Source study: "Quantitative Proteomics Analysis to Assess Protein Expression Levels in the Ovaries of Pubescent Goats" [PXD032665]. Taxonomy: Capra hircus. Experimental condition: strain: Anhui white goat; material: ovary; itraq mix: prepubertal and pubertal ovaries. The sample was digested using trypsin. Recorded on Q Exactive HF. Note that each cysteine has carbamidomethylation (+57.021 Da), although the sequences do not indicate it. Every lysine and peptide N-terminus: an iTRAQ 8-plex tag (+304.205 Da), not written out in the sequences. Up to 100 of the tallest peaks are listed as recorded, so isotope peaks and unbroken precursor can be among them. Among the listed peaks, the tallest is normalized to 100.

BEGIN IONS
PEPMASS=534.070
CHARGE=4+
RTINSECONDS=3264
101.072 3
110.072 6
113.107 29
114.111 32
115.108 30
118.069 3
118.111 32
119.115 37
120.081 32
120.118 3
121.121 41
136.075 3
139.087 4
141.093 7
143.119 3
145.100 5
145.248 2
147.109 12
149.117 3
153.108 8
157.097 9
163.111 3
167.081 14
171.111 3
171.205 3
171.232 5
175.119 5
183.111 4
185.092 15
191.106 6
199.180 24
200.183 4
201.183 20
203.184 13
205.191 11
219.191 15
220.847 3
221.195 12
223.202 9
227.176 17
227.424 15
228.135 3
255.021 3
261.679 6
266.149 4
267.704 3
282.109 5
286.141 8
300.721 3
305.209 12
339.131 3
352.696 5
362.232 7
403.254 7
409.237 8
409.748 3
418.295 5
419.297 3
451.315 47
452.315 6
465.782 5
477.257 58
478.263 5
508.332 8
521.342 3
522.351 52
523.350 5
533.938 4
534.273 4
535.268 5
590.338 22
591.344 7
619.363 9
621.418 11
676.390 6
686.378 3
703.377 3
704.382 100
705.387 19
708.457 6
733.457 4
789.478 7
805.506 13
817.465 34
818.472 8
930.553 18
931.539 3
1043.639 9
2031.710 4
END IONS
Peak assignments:
reporter 113.107
reporter 114.111
reporter 115.108
reporter 118.111
reporter 119.115
reporter 120.118
reporter 121.121
int PS-CO 157.097
int PS-H2O 167.081
int IG 171.111
int PS 185.092
int IL-CO 199.180
int IL-CO iso1 200.183
int IL 227.176
int IN 228.135
y2^2 261.679
intact tag 305.209
b1 362.232
y5^2 403.254
y1 451.315
y1 iso1 452.315
b2 477.257
b2 iso1 478.263
y2 522.351
y2 iso1 523.350
b3 590.338
b3 iso1 591.344
y3 621.418
a4 676.390
b4-H2O 686.378
b4 704.382
b4 iso1 705.387
y4 708.457
y5 805.506
b5 817.465
b5 iso1 818.472
b6 930.553
b7 1043.639
Best candidate: GDINILLIGDPSVAK
Match probability: 0.99
Close rivals: none found
PTMs: only the fixed ones; Elemental formula: C82[13C]14H165N23[15N]2O28; Theoretical neutral mass: 2132.2666 Da; Intensity explained: 70%; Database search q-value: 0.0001; Order not fixed by the main ion series: I8-D10